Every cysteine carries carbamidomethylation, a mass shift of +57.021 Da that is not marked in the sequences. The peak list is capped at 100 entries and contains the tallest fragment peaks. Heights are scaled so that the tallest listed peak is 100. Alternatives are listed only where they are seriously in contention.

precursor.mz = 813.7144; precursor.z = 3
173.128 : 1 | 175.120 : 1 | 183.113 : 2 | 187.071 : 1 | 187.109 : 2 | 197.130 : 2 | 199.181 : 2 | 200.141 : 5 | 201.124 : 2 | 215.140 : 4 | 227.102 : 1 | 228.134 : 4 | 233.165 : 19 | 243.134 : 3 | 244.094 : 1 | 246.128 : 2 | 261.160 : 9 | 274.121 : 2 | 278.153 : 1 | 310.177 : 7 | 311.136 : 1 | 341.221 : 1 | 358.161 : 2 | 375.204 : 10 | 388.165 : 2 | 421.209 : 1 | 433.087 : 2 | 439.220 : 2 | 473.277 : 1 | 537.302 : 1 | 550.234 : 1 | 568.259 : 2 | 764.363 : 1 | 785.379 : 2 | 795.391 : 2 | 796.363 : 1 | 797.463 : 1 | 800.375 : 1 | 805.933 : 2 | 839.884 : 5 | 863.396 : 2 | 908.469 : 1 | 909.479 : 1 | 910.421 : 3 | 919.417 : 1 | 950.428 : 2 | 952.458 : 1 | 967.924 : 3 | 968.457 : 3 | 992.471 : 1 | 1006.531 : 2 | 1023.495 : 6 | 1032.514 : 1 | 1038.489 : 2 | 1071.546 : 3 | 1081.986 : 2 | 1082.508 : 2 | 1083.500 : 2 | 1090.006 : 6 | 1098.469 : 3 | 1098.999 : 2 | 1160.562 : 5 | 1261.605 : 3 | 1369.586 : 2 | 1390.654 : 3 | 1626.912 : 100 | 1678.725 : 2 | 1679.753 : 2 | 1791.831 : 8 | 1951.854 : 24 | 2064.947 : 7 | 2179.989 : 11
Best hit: FLNLCICQETHLDNIEEYK
Confidence: 99%
Alternatives: none
Mods: only the fixed ones
Error: -1.3 ppm
Backbone bonds with an ion: 14 of 18
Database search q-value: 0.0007
Protein match: Envoplakin a (evpla, F1Q4X8)
Taxon: Danio rerio
Residues whose order the peaks leave open: F1-L2, C7-Q8, N14-I15, Y18-K19
Interpreted peaks:
310.177  y2
439.220  y3
568.259  y4
795.391  y6
910.421  y7
1023.495  y8
1160.562  y9
1261.605  y10
1390.654  y11
1678.725  y13
839.884  y13(2+)
1791.831  y14
1951.854  y15
2064.947  y16
1090.006  y17(2+)
261.160  b2
375.204  b3
421.209  y3-H2O
967.924  y15-NH3(2+)
233.165  a2
341.221  internal LNL
388.165  internal NLC

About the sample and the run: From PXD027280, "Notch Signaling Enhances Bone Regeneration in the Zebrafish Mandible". Source species: Danio rerio. Peptides were produced with trypsin as the protease. Spectra were acquired on Q Exactive HF. Fragment m/z values are singly charged equivalents where a charge could be assigned, and as recorded otherwise.